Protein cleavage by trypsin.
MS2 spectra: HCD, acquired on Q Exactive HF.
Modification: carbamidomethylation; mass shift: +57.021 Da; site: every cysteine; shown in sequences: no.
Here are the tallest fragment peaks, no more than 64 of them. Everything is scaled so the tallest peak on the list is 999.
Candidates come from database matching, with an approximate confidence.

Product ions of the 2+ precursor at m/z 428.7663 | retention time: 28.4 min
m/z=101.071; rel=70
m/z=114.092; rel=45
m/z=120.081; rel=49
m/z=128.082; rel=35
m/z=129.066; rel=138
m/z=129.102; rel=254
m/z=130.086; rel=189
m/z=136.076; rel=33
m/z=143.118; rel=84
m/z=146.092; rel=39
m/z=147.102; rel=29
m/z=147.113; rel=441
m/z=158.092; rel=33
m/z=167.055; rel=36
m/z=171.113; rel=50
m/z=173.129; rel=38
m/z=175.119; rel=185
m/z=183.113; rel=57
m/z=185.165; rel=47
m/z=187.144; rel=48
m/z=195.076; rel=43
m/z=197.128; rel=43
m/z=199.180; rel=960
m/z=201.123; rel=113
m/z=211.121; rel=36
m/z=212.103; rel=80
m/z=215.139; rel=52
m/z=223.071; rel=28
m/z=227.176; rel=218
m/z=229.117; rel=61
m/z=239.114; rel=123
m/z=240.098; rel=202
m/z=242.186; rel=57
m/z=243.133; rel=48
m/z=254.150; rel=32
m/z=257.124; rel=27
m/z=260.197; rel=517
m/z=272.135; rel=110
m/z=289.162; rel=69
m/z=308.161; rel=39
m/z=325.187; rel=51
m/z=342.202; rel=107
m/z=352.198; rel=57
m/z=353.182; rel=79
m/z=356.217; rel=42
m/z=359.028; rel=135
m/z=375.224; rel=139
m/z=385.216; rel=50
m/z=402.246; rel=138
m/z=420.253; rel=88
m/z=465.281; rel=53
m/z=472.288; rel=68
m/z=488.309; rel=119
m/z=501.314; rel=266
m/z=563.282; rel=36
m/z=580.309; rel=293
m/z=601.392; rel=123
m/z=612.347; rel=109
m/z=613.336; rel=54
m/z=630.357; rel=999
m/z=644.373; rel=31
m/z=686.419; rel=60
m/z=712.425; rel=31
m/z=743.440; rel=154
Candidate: LIEVLNR (confidence 99%)
PTMs: none
Molecular formula: C38H69N11O11
Precursor error: +0.3 ppm
Bonds covered: 6 of 6
Order not fixed by the main ion series: none
Fragment matches: 158.09 = y(1)-17 | 175.12 = y(1) | 199.18 = a(2) | 201.12 = int. EV-28 | 215.14 = int. IE-28 | 227.18 = b(2) | 229.12 = int. EV | 243.13 = int. IE | 272.14 = y(2)-17 | 289.16 = y(2) | 342.20 = int. IEV | 356.22 = b(3) | 385.22 = y(3)-17 | 402.25 = y(3) | 420.25 = precursor-17^2+ | 501.31 = y(4) | 612.35 = y(5)-18 | 613.34 = y(5)-17 | 630.36 = y(5) | 743.44 = y(6)